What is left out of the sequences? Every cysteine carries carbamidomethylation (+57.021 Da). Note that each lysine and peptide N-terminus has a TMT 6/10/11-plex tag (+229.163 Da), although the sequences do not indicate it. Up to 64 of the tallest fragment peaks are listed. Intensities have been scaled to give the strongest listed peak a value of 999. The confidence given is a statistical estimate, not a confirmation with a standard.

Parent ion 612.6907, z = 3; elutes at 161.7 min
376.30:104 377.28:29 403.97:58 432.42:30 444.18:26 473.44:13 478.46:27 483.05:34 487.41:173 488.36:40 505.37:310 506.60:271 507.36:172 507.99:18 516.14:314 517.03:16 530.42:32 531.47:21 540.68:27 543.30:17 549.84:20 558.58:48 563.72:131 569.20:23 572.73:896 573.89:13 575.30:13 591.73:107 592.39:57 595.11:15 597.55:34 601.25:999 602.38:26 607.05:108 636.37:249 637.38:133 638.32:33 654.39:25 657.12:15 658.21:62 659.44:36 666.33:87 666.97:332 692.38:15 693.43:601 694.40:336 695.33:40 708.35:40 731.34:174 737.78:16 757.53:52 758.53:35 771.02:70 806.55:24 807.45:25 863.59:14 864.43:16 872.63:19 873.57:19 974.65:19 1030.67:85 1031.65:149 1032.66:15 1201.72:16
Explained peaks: 376.30 [y1], 505.37 [y2], 636.37 [y3], 693.43 [y4], 806.55 [y5], 432.42 [y6(2+)], 483.05 [y7(2+)], 444.18 [b2], 757.53 [b5], 1030.67 [b8], 516.14 [b8(2+)], 572.73 [b9(2+)], 601.25 [b10(2+)], 666.33 [b11(2+)], 731.34 [b12(2+)], 478.46 [b7-18(2+)], 591.73 [b10-18(2+)], 487.41 [b7(2+) or y2-18], 607.05 [precursor-18(3+)], 377.28 [y1 M+1], 637.38 [y3 M+1], 694.40 [y4 M+1]
Potential peptides: {"TLTIVDTGIGMT[Formyl]K": "about even", "TLTLVDTGIGMT[Formyl]K": "about even"}
Mass alone cannot separate the I and L versions.

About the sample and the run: The sample was obtained from Homo sapiens. Experimental condition: run type: fraction series; strain: Jurkat; material: cells; health: T-cell acute lymphoblastic leukemia cell line; time: 4 hours; tmt channels: vehicle (DMSO) x3, ALV1 1 µM, ALV2 1 µM; fraction: 8. Proteolysis was carried out with trypsin. Note that the data were acquired on Orbitrap Fusion Lumos with CID fragmentation. Fragments were measured at unit resolution, so match them within 0.5 m/z.